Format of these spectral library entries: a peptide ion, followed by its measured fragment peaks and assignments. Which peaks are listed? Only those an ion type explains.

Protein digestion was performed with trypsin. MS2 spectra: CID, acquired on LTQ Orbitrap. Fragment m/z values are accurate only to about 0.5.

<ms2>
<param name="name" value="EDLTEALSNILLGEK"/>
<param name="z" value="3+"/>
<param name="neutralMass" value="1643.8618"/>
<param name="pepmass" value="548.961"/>
<mz_values>529.48 559.44 333.23 749.86 446.31 656.80 647.94 437.40 534.86 594.01 644.52 772.32 441.28 659.45 641.33 600.35 1086.47 973.38 493.98 873.59 386.55 428.31 786.60 1199.48 740.90 393.66 588.19 340.25 672.63 430.25 584.83 227.02 692.10 700.83</mz_values>
<intensity_values>999 985 692 626 552 480 460 455 382 329 326 323 320 261 252 248 236 221 219 186 180 163 148 139 126 110 109 106 105 104 94 92 89 83</intensity_values>
<label>"y10++" "y5" "y3" "b14++" "y4" "b12++" "b12-H2O++" "y8++" "b10-H2O++" "y11++" "y12++" "b7" "b4-H2O" "b6" "b6-H2O" "b11++" "b10" "b9" "y9++" "y8" "b7++" "y4-H2O or y8-H2O++" "y7" "b11" "b14-H2O++" "y7++" "b5" "b3-H2O" "y6" "b8++" "y11-H2O++" "b2-H2O" "y13-H2O++" "y13++"</label>
</ms2>
Probability: 99%

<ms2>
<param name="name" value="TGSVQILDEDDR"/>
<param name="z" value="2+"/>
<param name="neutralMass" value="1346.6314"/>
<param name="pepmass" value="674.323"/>
<mz_values>762.41 665.55 649.34 875.46 1003.59 586.35 290.22 534.29 568.26 699.46 763.42 814.48 1004.57 681.40 455.21 405.32 876.60 473.21 1102.66 650.40 327.19 228.20 985.60 943.40 587.47 1173.51 345.23 535.35 1103.52 1189.67 502.45 700.43 1040.69</mz_values>
<intensity_values>999 824 811 588 467 248 201 182 173 154 148 144 128 115 106 97 92 79 74 74 71 63 54 52 48 43 34 33 26 24 23 22 21</intensity_values>
<label>"y6" "precursor-H2O++" "y5" "y7" "y8" "b6" "y2" "y4" "b6-H2O" "b7" "y6 13C" "b8" "y8 13C" "b7-H2O" "b5-H2O" "y3" "y7 13C" "b5" "y9" "y5 13C" "b4-H2O" "b3-H2O" "y8-H2O" "b9" "b6 13C" "b11" "b4" "y4 13C" "y9 13C" "y10" "y8++" "b7 13C" "b10-H2O"</label>
</ms2>
Probability: 99%

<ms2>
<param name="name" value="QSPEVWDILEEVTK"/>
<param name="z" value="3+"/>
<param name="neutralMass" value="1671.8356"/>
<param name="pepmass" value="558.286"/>
<mz_values>764.04 718.48 605.42 534.77 842.40 713.51 478.38 727.38 955.46 541.34 476.42 416.43 526.03 755.16 359.88 248.20 719.50 606.44 843.38 946.55 473.96 831.57 956.41 469.50 704.57 938.46 599.46 709.38 824.45 937.48 728.49 663.86 347.33 477.59 587.36 542.31 523.36 1326.54 421.77 230.20 590.52 947.63 1068.47 464.92</mz_values>
<intensity_values>999 972 953 788 587 571 551 306 305 222 211 208 203 198 179 171 168 155 129 112 111 102 98 98 90 63 61 60 59 58 55 53 53 47 47 46 44 43 38 25 24 24 24 23</intensity_values>
<label>"b13++" "y6" "y5" "b9++" "b7" "b12++" "b8++" "b6" "b8" "b5" "y4" "y7++" "b9-H2O++" "b13-H2O++" "y6++" "y2" "y6 13C" "y5 13C" "b7 13C" "y8" "y8++" "y7" "b8 13C" "b8-H2O++" "b12-H2O++" "b8-NH3" "b10++" "b6-H2O" "b7-H2O" "b8-H2O" "b6 13C" "b11++" "y3" "y4 13C" "y5-H2O" "b5 13C" "b5-H2O" "b11" "b7++" "y2-H2O" "b10-H2O++" "y8 13C" "b9" "y8-H2O++"</label>
</ms2>
Probability: 99%

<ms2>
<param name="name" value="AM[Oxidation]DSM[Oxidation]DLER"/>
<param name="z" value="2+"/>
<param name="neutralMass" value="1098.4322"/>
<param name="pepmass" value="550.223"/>
<mz_values>881.40 532.42 541.48 514.52 882.46 766.46 304.21 417.31 533.47 334.17 679.37 219.17 925.38 683.33 421.22 175.15 796.36 767.40 863.49 568.27 907.36 422.31</mz_values>
<intensity_values>999 687 632 348 339 245 135 123 114 101 100 90 87 75 68 66 51 47 38 37 27 23</intensity_values>
<label>"y7" "y4" "precursor-H2O++" "y8++" "y7 13C" "y6" "y2" "y3" "y4 13C" "b3" "y5" "b2" "b8" "b6" "b4" "y1" "b7" "y6 13C" "y7-H2O" "b5" "b8-H2O" "b4 13C"</label>
</ms2>
Probability: 99%

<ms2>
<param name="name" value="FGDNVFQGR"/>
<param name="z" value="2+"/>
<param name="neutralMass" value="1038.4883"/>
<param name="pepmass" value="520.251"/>
<mz_values>507.36 533.28 360.29 508.33 511.23 606.47 232.18 720.44 663.46 417.13 835.45 505.27 892.54 434.24 680.30 808.36 320.17 791.44 205.07 534.39 361.35 664.28 721.56 607.54 836.52 809.48 893.55</mz_values>
<intensity_values>999 169 153 133 132 129 119 87 81 77 75 52 51 46 46 45 39 35 23 23 22 21 16 16 14 13 12</intensity_values>
<label>"y4" "b5" "y3" "y4 13C" "precursor-H2O++" "y5" "y2" "y6" "b6-NH3" "b4-NH3" "y7" "a5" "y8" "b4" "b6" "b7" "b3" "b7-NH3" "b2" "b5 13C" "y3 13C" "b6-NH3 13C" "y6 13C" "y5 13C" "y7 13C" "b7 13C" "y8 13C"</label>
</ms2>
Probability: 99%

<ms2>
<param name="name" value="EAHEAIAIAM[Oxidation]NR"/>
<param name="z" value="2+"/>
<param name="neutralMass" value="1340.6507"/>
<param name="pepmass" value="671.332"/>
<mz_values>662.54 571.43 507.39 691.42 835.46 651.41 620.40 875.54 804.52 722.44 436.41 1004.52 906.50 704.31 538.33 633.45 606.88 520.33 449.34 652.51 817.43 467.33 1053.52 338.25 692.54 539.48 876.68 621.51 805.57 508.36</mz_values>
<intensity_values>999 249 195 176 115 106 104 93 92 86 80 58 54 49 43 30 29 29 26 24 24 23 22 17 17 16 15 15 14 11</intensity_values>
<label>"precursor-H2O++" "y10++" "y4" "y6" "b8" "b6" "y5" "y8" "y7" "b7" "y3" "y9" "b9" "b7-H2O" "b5" "b6-H2O" "y11++" "b5-H2O" "b4-H2O" "b6 13C" "b8-H2O" "b4" "b10" "b3" "y6 13C" "b5 13C" "y8 13C" "y5 13C" "y7 13C" "y4 13C"</label>
</ms2>
Probability: 99%